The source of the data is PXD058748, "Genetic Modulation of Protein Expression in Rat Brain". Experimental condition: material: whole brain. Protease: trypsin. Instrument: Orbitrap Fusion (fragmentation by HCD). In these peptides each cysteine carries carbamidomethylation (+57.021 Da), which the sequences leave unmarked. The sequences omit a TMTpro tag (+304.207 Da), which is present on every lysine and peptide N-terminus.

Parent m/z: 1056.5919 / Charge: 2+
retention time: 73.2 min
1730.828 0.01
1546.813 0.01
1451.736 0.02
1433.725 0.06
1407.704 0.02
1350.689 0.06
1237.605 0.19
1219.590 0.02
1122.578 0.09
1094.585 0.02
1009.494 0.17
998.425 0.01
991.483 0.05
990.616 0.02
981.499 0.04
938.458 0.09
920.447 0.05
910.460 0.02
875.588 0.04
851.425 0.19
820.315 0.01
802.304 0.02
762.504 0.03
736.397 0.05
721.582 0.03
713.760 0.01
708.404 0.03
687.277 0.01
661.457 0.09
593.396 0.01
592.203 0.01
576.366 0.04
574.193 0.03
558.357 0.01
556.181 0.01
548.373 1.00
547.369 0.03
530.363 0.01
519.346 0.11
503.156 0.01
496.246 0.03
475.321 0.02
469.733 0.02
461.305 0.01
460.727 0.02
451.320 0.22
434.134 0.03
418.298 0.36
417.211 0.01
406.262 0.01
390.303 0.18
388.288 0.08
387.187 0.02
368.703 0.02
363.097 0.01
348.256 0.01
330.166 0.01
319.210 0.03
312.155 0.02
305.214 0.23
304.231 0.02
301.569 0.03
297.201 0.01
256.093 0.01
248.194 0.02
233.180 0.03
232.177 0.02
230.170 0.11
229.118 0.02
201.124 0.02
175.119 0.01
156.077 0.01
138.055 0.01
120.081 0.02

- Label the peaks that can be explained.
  {"201.124": "int(ID-CO)", "229.118": "int(ID)", "305.214": "tag ion", "312.155": "int(DLT-H2O)", "330.166": "int(DLT)", "363.097": "int(CDS)", "387.187": "int(DSAI)", "390.303": "a1", "418.298": "b1", "434.134": "int(TGCD)", "451.320": "y1", "519.346": "b2", "530.363": "y2-H2O", "548.373": "y2", "558.357": "b3-H2O", "576.366": "b3", "661.457": "y3", "708.404": "a4", "736.397": "b4", "762.504": "y4", "851.425": "b5", "875.588": "y5", "910.460": "a6", "920.447": "b6-H2O", "938.458": "b6", "981.499": "a7", "990.616": "y6", "991.483": "b7-H2O", "1009.494": "b7", "1094.585": "a8", "1122.578": "b8", "1219.590": "b9-H2O", "1237.605": "b9", "1350.689": "b10", "1433.725": "b11-H2O", "1451.736": "b11", "1546.813": "b12-H2O"}

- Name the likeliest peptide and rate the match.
  ITGCDSAIDLTLPK
How sure: 99%